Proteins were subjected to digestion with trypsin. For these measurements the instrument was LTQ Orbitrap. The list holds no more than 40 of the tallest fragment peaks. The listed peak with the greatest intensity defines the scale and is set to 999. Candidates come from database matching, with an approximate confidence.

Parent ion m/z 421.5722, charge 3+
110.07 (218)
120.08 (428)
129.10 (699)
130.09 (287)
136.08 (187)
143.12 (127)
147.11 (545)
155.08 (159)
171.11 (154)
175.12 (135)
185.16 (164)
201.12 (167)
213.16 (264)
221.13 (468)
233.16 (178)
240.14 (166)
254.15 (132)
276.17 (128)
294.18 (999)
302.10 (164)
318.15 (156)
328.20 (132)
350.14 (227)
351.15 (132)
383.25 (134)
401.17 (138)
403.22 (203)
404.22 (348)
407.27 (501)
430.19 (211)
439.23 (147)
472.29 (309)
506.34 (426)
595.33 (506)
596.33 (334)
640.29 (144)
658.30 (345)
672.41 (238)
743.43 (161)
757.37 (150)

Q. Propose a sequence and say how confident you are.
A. VEKDDAVVLFK
P(correct): 99%
Runners-up: nothing close

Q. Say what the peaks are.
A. y1 at 147.11, y2 at 294.18, y3 at 407.27, y4 at 506.34, b6 at 658.30, b7 at 757.37, y1-H2O at 129.10, y1-NH3 at 130.09, y2-H2O at 276.17, b6-H2O at 640.29, a2 at 201.12, int DDA at 302.10, int DDAV at 401.17, int KDDA at 430.19, Imm-F at 120.08

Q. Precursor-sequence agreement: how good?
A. That is an error of +2.3 ppm, since the calculated m/z is 421.5712.